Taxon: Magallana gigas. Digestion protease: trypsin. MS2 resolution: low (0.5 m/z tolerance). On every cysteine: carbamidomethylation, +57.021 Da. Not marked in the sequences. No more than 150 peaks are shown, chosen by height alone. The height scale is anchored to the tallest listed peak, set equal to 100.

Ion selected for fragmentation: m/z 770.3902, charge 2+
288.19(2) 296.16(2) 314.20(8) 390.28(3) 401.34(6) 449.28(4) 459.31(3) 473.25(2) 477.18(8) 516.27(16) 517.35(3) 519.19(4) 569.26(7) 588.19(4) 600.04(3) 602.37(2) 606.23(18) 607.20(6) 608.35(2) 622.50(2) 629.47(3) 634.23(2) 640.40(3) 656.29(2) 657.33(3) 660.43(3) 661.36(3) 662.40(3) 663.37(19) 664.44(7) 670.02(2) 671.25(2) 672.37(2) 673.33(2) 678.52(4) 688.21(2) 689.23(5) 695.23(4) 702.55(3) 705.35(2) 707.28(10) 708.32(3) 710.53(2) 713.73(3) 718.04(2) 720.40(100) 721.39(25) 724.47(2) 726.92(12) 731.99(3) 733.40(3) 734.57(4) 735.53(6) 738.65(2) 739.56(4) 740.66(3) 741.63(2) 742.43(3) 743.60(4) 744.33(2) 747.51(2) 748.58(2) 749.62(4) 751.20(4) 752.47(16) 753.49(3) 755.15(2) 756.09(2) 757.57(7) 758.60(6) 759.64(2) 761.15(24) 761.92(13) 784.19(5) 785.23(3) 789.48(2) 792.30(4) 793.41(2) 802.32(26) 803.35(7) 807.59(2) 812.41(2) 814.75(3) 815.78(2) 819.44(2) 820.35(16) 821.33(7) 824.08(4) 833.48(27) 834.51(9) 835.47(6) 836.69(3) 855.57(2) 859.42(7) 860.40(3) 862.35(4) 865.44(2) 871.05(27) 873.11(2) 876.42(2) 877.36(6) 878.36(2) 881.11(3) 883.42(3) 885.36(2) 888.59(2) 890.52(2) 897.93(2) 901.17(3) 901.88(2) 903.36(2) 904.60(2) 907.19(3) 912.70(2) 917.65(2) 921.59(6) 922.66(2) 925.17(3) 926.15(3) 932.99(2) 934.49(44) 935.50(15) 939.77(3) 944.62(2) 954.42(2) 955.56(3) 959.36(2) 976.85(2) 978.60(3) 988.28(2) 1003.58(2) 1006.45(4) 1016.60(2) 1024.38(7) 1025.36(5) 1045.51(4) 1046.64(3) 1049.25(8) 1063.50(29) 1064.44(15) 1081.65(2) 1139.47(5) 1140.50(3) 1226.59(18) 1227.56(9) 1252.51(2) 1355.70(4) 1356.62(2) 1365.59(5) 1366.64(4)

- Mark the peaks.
  288.19 → y2
401.34 → y3
516.27 → y4
663.37 → y5
720.40 → y6
833.48 → y7
934.49 → y8
1063.50 → y9
1226.59 → y10
1355.70 → y11
726.92 → y12 2+
314.20 → b3
477.18 → b4
606.23 → b5
707.28 → b6
820.35 → b7
877.36 → b8
1024.38 → b9
1139.47 → b10
1252.51 → b11
1365.59 → b12
1045.51 → y9-H2O
296.16 → b3-H2O
588.19 → b5-H2O
689.23 → b6-H2O
802.32 → b7-H2O
859.42 → b8-H2O
1006.45 → b9-H2O
449.28 → a4
761.15 → prec-H2O 2+
517.35 → y4 isotope
607.20 → b5 isotope
664.44 → y5 isotope
708.32 → b6 isotope
721.39 → y6 isotope
803.35 → b7-H2O isotope
821.33 → b7 isotope
834.51 → y7 isotope
860.40 → b8-H2O isotope
878.36 → b8 isotope
935.50 → y8 isotope
1025.36 → b9 isotope
1064.44 → y9 isotope
1140.50 → b10 isotope
1227.56 → y10 isotope
1356.62 → y11 isotope
1366.64 → b12 isotope

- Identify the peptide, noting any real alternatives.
  1. SPEYETLGFDLIR | 99%

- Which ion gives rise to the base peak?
  Ion y6 is the peak at m/z 720.40: the last 6 residues (GFDLIR), charge 1+.